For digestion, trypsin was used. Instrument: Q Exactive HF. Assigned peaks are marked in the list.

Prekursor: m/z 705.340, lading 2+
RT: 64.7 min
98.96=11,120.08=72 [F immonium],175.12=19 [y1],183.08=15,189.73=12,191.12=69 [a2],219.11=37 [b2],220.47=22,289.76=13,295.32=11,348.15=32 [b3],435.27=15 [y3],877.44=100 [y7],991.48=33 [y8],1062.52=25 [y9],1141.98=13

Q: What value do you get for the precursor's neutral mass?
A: Mass (neutral) 1408.665 Da, computed as (m/z − 1.00728) × 2.

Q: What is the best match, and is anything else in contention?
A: AFEANPSEELFR
Certainty: 0.99

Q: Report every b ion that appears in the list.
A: b2 and b3.

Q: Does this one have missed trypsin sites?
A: Count: 0.

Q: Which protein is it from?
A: Small ribosomal subunit protein bS20 (rpsT, Q97RH7), residues 34 to 45.